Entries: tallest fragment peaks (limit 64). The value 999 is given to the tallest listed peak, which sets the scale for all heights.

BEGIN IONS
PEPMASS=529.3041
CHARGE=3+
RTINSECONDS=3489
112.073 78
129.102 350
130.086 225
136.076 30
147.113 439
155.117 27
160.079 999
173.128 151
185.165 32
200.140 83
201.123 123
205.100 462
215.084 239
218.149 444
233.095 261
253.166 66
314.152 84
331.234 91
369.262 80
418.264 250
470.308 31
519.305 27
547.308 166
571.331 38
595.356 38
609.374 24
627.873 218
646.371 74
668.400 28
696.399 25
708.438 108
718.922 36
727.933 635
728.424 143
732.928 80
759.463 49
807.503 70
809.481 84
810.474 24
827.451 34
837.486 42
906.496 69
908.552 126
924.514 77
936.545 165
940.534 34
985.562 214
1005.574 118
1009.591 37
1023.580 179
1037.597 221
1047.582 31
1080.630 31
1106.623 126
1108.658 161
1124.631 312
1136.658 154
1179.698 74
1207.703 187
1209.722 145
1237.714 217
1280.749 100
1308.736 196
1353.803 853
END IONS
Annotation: 129.10 -> y(1)-H2O+; 130.09 -> y(1)-NH3+; 147.11 -> y(1)+; 200.14 -> y(2)-H2O+; 201.12 -> y(2)-NH3+; 205.10 -> a(2)+; 215.08 -> b(2)-H2O+; 218.15 -> y(2)+; 233.10 -> b(2)+; 314.15 -> b(3)-H2O+; 331.23 -> y(3)+; 369.26 -> internal VLR; 418.26 -> y(4)+; 470.31 -> internal TVLR; 547.31 -> y(5)+; 571.33 -> y(10)++; 627.87 -> y(11)++; 646.37 -> y(6)+; 668.40 -> y(12)-H2O++; 718.92 -> y(13)-H2O++; 727.93 -> y(13)++; 759.46 -> y(7)+; 827.45 -> b(7)+; 940.53 -> b(8)+; 985.56 -> y(9)+; 1124.63 -> y(10)-NH3+; 1237.71 -> y(11)-NH3+; 1353.80 -> y(12)+
What it could be:
- MTVLRPELVESLAK: firm, 99%
Modified residues: none
Calculated monoisotopic mass: 1584.8909 Da
Error: -0.3 ppm
Matched intensity: 59%
Backbone bonds with an ion: 12 of 13
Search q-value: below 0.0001
Protein match: Clustered mitochondria protein homolog (CLU1, A0A8S8ZTN5)
Organism: Sordaria macrospora
Measured neutral mass: 1584.890 Da
Stretches of unproven order: P6-E7

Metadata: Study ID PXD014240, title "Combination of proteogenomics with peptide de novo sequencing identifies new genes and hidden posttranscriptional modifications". Organism: Sordaria macrospora. The sample: strain: R19027 (wild type); genotype: wild type; genome: PRJNA391581; material: mycelium; time: 7 days; medium: BMM liquid medium; method: trypsin digestion, pH 8. Peptides were produced with trypsin as the protease.